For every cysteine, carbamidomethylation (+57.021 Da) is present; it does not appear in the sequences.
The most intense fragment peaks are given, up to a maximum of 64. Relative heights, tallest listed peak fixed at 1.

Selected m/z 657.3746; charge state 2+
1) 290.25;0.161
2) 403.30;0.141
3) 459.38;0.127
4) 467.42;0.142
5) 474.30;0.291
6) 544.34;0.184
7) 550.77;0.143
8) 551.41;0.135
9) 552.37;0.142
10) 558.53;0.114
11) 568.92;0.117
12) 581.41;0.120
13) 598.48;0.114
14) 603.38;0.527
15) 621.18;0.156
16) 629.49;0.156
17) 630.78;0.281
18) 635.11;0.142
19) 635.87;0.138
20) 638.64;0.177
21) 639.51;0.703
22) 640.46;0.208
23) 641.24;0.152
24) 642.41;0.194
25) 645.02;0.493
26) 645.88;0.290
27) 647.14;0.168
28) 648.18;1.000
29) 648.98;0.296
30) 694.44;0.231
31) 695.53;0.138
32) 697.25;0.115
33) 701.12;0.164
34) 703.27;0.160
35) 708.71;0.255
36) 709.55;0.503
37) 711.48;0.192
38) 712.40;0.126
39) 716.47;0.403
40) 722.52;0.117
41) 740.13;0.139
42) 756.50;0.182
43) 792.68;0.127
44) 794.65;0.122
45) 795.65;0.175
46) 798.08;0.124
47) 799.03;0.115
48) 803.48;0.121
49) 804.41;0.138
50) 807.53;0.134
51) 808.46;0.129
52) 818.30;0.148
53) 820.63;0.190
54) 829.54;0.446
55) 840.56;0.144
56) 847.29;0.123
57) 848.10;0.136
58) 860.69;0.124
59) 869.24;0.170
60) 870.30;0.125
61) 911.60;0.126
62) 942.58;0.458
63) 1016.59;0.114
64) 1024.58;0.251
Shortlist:
1) GNSIILLEALDR - secure, 99%
Matched intensity: 35%
Bonds covered: 7 of 11
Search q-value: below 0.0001
Order not fixed by the main ion series: G1-I4, D11-R12
Fragment matches: 290.25 [y2+], 403.30 [y3+], 474.30 [y4+], 603.38 [y5+], 716.47 [y6+], 829.54 [y7+], 942.58 [y8+], 598.48 [b6+], 711.48 [b7+], 840.56 [b8+], 911.60 [b9+], 1024.58 [b10+], 581.41 [b6-NH3+], 694.44 [b7-NH3+], 648.18 [precursor-H2O++], 695.53 [b7-NH3+ iso1]

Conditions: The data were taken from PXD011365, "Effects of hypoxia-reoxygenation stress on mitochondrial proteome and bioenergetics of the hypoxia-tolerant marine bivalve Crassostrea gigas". Species: Magallana gigas. The sample: material: gill mitochondria; extract: phosphoprotein-enriched mitochondrial proteins. Proteolytic enzyme: trypsin. MS2 resolution: low (0.5 m/z tolerance).